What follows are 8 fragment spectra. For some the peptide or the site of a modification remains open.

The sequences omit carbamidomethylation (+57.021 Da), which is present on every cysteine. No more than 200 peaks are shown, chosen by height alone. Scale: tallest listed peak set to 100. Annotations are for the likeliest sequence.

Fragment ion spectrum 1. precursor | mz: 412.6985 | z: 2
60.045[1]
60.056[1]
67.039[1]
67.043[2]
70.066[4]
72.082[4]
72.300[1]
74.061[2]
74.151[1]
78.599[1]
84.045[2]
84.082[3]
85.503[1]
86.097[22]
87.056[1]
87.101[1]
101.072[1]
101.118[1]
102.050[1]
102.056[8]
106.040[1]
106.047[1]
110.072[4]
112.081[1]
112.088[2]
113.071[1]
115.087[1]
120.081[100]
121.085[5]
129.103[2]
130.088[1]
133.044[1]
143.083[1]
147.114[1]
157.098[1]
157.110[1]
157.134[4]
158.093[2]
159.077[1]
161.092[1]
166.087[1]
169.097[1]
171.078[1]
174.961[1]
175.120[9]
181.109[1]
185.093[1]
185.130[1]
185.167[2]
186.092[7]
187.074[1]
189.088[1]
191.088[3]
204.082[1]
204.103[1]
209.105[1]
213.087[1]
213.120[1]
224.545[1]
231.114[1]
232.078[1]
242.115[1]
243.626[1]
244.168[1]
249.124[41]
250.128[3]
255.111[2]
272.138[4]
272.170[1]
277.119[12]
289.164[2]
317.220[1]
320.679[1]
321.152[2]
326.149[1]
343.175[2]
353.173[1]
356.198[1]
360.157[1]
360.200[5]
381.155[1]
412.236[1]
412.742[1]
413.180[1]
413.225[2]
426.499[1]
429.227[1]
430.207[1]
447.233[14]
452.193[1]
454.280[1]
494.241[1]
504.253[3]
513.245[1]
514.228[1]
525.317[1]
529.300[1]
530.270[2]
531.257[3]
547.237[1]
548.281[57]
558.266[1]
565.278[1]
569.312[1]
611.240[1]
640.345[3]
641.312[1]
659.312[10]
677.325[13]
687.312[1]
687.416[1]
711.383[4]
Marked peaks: y(1) 175.120; y(2) 289.164; y(3) 360.200; y(4) 447.233; y(5) 548.281; y(6) 677.325; b(2) 277.119; y(1)-H2O 157.110; y(1)-NH3 158.093; y(2)-NH3 272.138; y(3)-NH3 343.175; y(4)-H2O 429.227; y(4)-NH3 430.207; y(5)-H2O 530.270; y(5)-NH3 531.257; y(6)-H2O 659.312; b(3)-H2O 360.157; a(2) 249.124; int SA 159.077; int TS-CO 161.092; int TS-H2O 171.078; int TS 189.088; imm S 60.045; imm T 74.061; imm E-H2O 84.045; imm N 87.056; imm E 102.056; imm R-NH3 112.088; imm F 120.081; imm F+i 121.085; a(2)+i 250.128
Proposed peptide: FETSANR
Match probability: 98%
Cleavages seen: 6 of 6 | Residues the ladder does not order: none

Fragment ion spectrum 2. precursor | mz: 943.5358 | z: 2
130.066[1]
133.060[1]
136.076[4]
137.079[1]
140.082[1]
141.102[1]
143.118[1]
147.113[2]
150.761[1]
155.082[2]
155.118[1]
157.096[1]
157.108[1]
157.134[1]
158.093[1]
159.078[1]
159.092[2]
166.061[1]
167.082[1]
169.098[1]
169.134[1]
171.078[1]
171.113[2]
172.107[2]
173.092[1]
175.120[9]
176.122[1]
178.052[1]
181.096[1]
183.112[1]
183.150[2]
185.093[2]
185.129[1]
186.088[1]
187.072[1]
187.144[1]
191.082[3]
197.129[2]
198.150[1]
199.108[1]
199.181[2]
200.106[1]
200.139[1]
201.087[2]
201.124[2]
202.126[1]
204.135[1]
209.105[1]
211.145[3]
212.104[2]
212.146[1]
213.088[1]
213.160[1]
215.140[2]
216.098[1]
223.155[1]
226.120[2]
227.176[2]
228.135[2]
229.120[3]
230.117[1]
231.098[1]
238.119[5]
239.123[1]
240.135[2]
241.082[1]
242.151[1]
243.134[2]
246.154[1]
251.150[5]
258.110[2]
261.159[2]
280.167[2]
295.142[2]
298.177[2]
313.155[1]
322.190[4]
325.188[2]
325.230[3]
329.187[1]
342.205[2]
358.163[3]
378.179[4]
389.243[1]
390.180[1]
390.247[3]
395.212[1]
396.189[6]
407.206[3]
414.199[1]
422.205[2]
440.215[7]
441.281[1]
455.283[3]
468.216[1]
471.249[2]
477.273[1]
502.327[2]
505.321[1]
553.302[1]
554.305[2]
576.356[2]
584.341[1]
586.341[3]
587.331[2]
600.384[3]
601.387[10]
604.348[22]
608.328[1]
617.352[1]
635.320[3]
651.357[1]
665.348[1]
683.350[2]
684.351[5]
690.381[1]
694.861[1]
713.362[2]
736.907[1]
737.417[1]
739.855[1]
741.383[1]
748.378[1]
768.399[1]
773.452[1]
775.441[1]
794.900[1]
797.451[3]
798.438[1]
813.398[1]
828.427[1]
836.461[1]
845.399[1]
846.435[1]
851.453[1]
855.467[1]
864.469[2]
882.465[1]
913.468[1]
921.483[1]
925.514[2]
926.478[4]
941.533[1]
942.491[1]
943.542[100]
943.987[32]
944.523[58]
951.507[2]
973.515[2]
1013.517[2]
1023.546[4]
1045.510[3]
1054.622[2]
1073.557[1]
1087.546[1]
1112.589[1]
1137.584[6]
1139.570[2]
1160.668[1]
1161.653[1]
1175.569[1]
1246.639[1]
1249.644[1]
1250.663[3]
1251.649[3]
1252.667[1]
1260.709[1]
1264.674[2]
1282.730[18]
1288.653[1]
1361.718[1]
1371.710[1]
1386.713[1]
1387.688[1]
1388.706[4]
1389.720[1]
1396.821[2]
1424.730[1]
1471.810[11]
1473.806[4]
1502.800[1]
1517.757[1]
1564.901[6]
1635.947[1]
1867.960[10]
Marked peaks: y(1) 175.120; y(15) 1564.901; y(16) 1635.947; b(2) 251.150; b(3) 322.190; b(12) 1161.653; y(1)-H2O 157.108; y(1)-NH3 158.093; a(2) 223.155; prec²⁺ 943.542; y(1)+i 176.122
Proposed peptide: HLAVLEGAGLVTTVRHGR
Match probability: 45%

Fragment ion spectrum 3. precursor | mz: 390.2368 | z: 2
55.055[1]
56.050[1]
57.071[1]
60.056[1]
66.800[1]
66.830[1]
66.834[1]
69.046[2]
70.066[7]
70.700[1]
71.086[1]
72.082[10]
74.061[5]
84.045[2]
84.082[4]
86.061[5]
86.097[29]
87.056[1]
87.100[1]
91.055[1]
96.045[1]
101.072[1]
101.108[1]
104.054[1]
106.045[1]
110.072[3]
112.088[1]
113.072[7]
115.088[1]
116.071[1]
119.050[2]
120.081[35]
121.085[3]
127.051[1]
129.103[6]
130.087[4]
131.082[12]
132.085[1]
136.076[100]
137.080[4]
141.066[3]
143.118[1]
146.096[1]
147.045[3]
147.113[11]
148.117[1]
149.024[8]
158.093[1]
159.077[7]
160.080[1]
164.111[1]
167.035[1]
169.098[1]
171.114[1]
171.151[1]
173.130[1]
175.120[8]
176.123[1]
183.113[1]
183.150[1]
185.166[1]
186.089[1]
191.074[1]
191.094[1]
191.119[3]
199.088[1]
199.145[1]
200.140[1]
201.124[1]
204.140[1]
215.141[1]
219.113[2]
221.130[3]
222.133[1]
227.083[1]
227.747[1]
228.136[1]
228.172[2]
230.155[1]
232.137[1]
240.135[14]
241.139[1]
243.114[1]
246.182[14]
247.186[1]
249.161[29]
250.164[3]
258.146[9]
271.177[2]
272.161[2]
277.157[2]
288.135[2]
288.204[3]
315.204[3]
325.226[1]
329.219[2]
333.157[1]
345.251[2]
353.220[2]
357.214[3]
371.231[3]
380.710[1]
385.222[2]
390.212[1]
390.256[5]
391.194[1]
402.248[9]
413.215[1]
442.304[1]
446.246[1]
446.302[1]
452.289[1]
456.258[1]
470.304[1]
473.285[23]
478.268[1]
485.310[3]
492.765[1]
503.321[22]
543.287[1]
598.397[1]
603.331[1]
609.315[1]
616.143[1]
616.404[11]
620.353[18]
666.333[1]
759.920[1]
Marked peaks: y(1) 147.113; y(2) 246.182; y(3) 345.251; y(4) 446.302; y(5) 503.321; y(6) 616.404; b(2) 277.157; y(1)-H2O 129.103; y(1)-NH3 130.087; y(2)-H2O 228.172; y(4)-NH3²⁺ 215.141; y(5)-H2O 485.310; y(6)-H2O 598.397; a(2) 249.161; int GT-CO 131.082; int GT-H2O 141.066; int LG-CO 143.118; int GT 159.077; int LG 171.114; int VV-CO 171.151; int TV-CO 173.130; int TV-H2O 183.113; int VV 199.145; int TV 201.124; int GTV-H2O 240.135; int GTV 258.146; int LGT 272.161; int GTVV 357.214; int LGTV 371.231; imm V 72.082; imm T 74.061; imm K-NH3 84.082; imm L/I 86.097; imm K 101.108; imm Y 136.076; imm L/I+i 87.100; int GT-CO+i 132.085; imm Y+i 137.080; y(1)+i 148.117; int GT+i 160.080; int GTV-H2O+i 241.139; y(2)+i 247.186; a(2)+i 250.164
Proposed peptide: YLGTVVK
Match probability: 95%
Cleavages seen: 6 of 6 | Residues the ladder does not order: none

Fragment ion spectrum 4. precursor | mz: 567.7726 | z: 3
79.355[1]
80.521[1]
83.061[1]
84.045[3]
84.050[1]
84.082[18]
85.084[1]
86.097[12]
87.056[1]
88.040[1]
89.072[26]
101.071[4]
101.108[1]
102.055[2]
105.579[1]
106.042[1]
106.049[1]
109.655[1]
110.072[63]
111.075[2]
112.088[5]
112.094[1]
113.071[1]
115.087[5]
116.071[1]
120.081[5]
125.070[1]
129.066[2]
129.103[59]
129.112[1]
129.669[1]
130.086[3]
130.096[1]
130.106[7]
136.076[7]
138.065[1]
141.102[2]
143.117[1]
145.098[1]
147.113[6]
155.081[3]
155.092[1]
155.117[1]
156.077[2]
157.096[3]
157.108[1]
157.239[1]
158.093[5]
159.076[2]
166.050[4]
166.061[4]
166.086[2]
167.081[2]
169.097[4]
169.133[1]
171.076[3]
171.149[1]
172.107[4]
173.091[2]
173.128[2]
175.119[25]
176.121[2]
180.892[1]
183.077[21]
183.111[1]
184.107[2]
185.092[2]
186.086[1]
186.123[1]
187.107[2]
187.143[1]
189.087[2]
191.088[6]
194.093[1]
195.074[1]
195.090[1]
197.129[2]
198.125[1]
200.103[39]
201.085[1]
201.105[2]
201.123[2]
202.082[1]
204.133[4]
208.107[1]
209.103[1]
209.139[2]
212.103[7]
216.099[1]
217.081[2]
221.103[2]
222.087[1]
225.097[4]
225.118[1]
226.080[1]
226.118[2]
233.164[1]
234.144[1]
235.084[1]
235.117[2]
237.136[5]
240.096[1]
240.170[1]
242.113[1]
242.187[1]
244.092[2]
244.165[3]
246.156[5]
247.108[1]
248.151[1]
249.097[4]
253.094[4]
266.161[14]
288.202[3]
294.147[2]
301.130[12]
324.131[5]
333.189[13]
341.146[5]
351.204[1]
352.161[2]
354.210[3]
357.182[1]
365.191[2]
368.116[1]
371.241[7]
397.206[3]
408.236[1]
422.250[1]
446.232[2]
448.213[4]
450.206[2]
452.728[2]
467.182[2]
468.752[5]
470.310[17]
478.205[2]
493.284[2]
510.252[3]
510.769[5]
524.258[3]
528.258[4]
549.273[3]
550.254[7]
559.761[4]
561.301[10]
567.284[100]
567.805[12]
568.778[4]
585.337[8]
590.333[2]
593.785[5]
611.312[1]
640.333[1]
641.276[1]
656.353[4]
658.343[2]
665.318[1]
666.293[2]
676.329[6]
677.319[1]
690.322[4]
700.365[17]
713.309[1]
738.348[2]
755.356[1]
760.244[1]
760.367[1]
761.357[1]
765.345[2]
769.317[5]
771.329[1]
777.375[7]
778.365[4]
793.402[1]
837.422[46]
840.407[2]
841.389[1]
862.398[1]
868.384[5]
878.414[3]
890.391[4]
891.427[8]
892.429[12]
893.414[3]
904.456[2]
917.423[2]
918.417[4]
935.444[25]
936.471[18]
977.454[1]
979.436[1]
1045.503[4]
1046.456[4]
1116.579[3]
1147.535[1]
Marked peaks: -
Proposed peptide: none found

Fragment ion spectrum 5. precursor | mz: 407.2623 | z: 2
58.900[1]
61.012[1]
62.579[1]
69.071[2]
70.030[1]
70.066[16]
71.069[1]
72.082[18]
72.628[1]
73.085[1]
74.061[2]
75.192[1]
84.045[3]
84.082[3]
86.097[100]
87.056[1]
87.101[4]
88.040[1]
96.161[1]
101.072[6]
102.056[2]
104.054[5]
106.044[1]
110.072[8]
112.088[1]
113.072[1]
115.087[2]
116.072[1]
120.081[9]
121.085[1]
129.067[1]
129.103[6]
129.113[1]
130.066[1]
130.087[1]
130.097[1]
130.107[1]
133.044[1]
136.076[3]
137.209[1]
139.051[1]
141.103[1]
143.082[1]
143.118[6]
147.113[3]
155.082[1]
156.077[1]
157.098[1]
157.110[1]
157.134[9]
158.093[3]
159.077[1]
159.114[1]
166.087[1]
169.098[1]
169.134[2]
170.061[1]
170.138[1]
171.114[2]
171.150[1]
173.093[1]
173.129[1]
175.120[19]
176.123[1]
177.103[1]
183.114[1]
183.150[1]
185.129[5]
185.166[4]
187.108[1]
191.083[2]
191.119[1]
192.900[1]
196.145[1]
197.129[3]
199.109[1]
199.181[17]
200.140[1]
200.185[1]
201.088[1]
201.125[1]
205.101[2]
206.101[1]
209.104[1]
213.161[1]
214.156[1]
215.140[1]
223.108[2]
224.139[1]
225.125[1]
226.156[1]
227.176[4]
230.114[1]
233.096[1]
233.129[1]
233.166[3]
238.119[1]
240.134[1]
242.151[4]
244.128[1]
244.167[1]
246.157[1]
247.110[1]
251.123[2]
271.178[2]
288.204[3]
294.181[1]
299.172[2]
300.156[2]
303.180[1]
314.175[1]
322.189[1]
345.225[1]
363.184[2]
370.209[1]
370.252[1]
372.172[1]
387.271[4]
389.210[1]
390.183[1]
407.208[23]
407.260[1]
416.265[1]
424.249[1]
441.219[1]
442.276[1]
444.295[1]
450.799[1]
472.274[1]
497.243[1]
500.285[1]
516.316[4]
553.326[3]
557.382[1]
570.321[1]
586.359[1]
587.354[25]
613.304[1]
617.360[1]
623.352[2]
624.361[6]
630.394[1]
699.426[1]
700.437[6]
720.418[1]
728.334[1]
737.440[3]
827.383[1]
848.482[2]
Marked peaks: y(1) 175.120; y(2) 288.204; y(3) 387.271; y(4) 516.316; y(5) 587.354; y(5)²⁺ 294.181; y(6) 700.437; b(2) 227.176; y(1)-H2O 157.110; y(1)-NH3 158.093; y(2)-NH3 271.178; y(5)-NH3 570.321; a(2) 199.181; int LA-CO 157.134; int AE-CO 173.093; int LA 185.129; int VI-CO 185.166; int AE 201.088; int VI 213.161; int AEV 300.156; int LAE 314.175; imm V 72.082; imm E-H2O 84.045; imm L/I 86.097; imm E 102.056; imm R-NH3 112.088; imm R 129.113; imm V+i 73.085; imm L/I+i 87.101; y(1)+i 176.123; a(2)+i 200.185
Proposed peptide: LLAEVIR
Match probability: 95%
Cleavages seen: 6 of 6 | Residues the ladder does not order: none

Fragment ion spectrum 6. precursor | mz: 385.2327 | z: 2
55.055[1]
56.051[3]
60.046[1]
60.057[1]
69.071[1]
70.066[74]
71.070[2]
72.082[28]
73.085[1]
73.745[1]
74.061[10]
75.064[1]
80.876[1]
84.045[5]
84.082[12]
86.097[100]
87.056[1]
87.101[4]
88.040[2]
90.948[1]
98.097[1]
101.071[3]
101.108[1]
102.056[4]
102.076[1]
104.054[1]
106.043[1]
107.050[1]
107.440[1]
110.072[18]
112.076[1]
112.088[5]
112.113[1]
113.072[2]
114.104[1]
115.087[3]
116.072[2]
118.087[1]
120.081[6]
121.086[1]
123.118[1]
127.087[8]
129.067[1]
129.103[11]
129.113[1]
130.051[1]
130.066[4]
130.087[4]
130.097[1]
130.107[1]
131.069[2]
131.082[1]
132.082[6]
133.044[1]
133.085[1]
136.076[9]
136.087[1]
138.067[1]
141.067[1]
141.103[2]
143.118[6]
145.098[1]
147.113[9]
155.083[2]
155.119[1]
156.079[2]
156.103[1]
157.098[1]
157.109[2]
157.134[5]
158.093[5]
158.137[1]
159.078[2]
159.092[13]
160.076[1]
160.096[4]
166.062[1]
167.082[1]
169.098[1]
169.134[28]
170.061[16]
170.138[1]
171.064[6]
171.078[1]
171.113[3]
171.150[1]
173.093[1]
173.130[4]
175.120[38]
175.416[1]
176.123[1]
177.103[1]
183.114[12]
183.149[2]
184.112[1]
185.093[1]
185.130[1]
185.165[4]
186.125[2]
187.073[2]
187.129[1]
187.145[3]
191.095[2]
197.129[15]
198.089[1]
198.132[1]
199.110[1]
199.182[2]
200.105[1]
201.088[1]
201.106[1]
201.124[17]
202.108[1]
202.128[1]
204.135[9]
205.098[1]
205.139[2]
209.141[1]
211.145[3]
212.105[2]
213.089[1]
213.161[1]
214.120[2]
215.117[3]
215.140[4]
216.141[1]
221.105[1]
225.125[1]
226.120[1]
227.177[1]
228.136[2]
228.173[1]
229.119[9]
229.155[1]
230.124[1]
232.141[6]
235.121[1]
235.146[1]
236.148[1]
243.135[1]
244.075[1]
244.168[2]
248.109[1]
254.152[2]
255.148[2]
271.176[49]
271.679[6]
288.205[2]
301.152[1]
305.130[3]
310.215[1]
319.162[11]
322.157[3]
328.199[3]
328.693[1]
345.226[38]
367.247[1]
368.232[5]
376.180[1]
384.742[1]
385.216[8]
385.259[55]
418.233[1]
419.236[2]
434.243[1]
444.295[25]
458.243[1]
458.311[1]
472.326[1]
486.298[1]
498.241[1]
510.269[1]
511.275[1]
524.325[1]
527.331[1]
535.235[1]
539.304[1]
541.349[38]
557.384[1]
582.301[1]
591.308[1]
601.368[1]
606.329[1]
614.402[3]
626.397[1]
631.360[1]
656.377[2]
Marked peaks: y(1) 175.120; y(2) 232.141; y(3) 345.226; y(4) 444.295; y(5) 541.349; y(5)²⁺ 271.176; y(6) 656.377; y(6)²⁺ 328.693; b(2) 229.119; y(1)-H2O 157.109; y(1)-NH3 158.093; y(2)-NH3 215.117; y(3)-NH3 328.199; y(5)-NH3 524.325; a(2) 201.124; int IG-CO 143.118; int PV-CO 169.134; int IG 171.113; int DP-CO 185.093; int VI-CO 185.165; int PV 197.129; int DP 213.089; int VI 213.161; int PVI 310.215; imm P 70.066; imm V 72.082; imm L/I 86.097; imm D 88.040; imm R-NH3 112.088; imm R 129.113; imm P+i 71.070; imm V+i 73.085; imm L/I+i 87.101; int PV-CO+i 170.138; y(1)+i 176.123; int PV+i 198.132; a(2)+i 202.128; b(2)+i 230.124; y(5)²⁺+i 271.679
Proposed peptide: LDPVIGR
Match probability: 95%
Cleavages seen: 6 of 6 | Residues the ladder does not order: none

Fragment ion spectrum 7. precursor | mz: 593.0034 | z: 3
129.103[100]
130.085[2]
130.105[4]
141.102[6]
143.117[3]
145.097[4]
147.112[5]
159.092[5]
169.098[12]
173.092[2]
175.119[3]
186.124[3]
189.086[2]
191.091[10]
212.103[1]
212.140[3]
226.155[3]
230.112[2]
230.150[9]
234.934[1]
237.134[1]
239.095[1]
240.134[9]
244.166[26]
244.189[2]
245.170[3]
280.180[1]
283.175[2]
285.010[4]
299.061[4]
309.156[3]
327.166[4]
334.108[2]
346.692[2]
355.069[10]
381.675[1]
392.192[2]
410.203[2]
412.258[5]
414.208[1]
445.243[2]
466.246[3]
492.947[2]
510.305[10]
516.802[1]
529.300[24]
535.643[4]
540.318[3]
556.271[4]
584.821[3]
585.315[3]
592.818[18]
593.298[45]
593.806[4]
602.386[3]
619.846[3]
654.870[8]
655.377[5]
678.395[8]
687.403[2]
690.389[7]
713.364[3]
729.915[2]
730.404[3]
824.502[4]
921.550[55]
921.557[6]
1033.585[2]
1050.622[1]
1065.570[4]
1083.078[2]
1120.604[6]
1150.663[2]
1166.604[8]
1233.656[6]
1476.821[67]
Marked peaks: y(1) 147.112; b(2) 169.098; b(3) 240.134; b(11) 1033.585; b(12) 1120.604; y(1)-H2O 129.103; y(1)-NH3 130.085; a(2) 141.102; a(3) 212.140; y(1)-H2O+i 130.105
Proposed peptide: APAVPTARTAPSLPTQAK
Match probability: 30%

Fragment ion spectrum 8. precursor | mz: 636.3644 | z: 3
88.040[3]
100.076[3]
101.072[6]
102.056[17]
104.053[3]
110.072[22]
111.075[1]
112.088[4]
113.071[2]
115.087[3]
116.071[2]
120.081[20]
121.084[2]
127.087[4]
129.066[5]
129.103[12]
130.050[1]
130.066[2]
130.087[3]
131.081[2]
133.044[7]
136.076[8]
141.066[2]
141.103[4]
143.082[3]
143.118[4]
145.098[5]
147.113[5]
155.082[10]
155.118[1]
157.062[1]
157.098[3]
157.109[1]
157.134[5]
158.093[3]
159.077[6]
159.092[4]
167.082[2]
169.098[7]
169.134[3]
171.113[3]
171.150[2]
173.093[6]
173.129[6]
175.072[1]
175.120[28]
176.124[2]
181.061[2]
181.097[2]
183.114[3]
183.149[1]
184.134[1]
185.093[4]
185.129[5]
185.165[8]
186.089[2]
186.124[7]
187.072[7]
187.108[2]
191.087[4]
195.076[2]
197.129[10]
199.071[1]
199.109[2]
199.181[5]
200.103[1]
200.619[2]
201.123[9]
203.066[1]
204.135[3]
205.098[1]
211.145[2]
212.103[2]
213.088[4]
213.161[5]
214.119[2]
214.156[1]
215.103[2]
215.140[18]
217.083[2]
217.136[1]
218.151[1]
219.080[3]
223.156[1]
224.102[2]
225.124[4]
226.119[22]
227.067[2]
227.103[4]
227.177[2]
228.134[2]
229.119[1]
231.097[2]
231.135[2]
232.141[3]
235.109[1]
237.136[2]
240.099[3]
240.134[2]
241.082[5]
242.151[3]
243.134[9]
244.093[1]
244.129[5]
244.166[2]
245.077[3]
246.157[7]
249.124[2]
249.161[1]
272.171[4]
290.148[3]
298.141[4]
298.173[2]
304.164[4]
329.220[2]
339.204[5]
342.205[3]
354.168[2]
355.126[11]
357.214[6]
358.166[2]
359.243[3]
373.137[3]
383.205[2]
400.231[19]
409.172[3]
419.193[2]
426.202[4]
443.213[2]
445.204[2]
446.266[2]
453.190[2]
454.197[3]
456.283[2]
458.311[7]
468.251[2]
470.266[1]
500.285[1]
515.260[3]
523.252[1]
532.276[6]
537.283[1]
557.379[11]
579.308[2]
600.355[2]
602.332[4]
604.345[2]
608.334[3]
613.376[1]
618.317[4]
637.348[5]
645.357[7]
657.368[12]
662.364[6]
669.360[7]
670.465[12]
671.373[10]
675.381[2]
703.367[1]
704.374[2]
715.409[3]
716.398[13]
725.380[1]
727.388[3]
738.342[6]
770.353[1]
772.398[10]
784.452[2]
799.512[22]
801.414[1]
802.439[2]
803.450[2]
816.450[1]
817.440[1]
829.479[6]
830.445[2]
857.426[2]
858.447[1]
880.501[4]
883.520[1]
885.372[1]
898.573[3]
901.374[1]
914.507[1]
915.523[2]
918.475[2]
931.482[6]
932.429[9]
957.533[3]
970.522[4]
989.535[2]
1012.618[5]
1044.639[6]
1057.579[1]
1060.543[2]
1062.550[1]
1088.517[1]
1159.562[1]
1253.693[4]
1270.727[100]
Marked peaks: -
Proposed peptide: no reliable match

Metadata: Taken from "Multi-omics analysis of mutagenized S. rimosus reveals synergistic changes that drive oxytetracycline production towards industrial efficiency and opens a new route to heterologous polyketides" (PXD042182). In terms of species, the sample is from Streptomyces rimosus subsp. rimosus. The proteins were cleaved with trypsin. Data acquired on Q Exactive HF. Fragment m/z values are singly charged equivalents where a charge could be assigned, and as recorded otherwise.